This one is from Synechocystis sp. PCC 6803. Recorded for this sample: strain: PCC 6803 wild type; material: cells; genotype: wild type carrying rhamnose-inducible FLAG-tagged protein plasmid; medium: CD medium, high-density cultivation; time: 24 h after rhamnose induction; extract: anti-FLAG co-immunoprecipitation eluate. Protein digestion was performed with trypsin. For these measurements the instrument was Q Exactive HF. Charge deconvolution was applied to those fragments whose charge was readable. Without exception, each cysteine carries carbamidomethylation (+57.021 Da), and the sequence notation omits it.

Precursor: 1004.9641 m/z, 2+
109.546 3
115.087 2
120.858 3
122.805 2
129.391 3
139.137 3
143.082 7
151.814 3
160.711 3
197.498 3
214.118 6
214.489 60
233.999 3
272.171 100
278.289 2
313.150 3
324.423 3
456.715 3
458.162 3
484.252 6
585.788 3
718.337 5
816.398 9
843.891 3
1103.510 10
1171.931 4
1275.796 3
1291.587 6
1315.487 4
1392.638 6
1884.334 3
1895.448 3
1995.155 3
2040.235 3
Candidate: AAATSTNTSTASEGFQPDPR
P(correct): 0.90
Other possibilities: none found
PTMs: none
Chemical formula: C82H129N25O34
Theoretical neutral mass: 2007.9134 Da
Precursor mass error: +0.1 ppm
Backbone bonds with an ion: 8 of 19
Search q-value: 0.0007
Measured neutral mass: 2007.914 Da
Interpreted peaks: y2 at 272.171, y10 at 1103.510, y7 at 816.398, b2 at 143.082, y4 at 484.252, b3 at 214.118, y12 at 1291.587, y13 at 1392.638, b8 at 718.337, a2 at 115.087